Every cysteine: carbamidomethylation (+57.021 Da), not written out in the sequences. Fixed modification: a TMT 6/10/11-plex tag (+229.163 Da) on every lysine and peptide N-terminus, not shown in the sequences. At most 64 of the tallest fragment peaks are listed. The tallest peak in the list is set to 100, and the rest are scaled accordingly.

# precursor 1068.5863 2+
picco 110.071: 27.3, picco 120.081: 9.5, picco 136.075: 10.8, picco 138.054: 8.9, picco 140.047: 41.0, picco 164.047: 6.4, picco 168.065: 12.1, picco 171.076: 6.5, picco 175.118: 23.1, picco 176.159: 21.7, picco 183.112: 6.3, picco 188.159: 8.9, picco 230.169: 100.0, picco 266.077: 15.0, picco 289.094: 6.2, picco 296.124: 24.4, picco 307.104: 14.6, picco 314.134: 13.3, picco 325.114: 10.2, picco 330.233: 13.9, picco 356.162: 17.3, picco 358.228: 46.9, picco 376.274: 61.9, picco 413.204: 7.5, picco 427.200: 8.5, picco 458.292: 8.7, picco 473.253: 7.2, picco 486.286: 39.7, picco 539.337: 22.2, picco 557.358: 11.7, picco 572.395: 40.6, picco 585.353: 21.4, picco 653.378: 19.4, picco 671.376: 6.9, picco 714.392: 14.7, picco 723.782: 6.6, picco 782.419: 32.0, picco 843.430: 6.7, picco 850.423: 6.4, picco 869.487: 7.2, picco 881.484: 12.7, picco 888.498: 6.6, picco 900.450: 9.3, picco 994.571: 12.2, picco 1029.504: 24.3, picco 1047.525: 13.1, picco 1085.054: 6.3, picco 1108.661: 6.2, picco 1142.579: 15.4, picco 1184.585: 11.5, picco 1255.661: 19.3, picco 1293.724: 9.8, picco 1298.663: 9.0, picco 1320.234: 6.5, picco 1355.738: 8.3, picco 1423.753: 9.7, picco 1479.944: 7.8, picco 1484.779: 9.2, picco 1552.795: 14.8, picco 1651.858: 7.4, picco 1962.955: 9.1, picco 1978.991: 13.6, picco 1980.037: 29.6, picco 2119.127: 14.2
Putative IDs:
1. QQVEEGELLVENYK	0.99
Modified residues: only the fixed ones; Formula: C89[13C]8H156N20[15N]2O31; Theoretical neutral mass: 2135.1516 Da; Error: +3.0 ppm; Bond coverage: 13 of 13; Protein: Uncharacterized protein (NEMVEDRAFT_v1g241578, A7RYK1); Observed mass: 2135.158 Da; Order taken from the database: none
Marked peaks:
136.08 → imm Y
230.17 → intact tag
330.23 → a1
358.23 → b1
376.27 → y1
458.29 → a2
486.29 → b2
539.34 → y2
557.36 → a3
585.35 → b3
653.38 → y3
714.39 → b4
782.42 → y4
843.43 → b5
881.48 → y5
900.45 → b6
994.57 → y6
1029.50 → b7
1142.58 → b8
1255.66 → b9
1293.72 → y9

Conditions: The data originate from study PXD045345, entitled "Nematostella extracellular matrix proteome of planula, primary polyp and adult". Origin (species): Nematostella vectensis. Recorded for this sample: material: decellularized mesoglea (extracellular matrix). Proteins were subjected to digestion with trypsin. These spectra were measured on Q Exactive.